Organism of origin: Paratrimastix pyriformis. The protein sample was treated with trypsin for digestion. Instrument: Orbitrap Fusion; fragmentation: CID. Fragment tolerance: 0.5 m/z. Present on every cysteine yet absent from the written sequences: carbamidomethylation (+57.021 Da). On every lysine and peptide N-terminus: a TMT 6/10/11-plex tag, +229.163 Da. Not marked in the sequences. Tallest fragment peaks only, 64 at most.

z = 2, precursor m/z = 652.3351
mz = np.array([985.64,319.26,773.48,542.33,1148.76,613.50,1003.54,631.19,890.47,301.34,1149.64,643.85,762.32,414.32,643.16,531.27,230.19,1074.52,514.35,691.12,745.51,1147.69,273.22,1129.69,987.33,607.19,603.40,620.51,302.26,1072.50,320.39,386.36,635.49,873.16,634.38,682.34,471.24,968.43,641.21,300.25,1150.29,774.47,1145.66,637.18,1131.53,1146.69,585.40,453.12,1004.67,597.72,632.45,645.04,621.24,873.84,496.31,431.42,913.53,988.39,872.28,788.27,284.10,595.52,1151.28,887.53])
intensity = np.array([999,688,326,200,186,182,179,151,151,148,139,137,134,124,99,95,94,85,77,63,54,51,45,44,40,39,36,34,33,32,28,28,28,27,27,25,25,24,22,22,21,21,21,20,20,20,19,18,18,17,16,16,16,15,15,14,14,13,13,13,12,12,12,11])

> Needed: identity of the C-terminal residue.
Arginine, written R.

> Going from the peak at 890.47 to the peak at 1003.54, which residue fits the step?
It works out to 113.07, which fits leucine or isoleucine (L/I) (residue mass 113.08).

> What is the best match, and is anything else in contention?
{"ALQACPDSGR": "99%"}

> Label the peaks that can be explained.
319.26 (y3 +SGR), 531.27 (y5 +PD), 762.32 (y7 +AC), 890.47 (y8 +Q), 1003.54 (y9 +L), 301.34 (b1 +A), 414.32 (b2 +L), 542.33 (b3 +Q), 613.50 (b4 +A), 773.48 (b5 +C), 985.64 (b7 +PD), 1072.50 (b8 +S), 1129.69 (b9 +G), 968.43 (b7-NH3), 273.22 (a1), 386.36 (a2), 643.16 (parent-H2O^2), 774.47 (b5 iso1), 1004.67 (y9 iso1)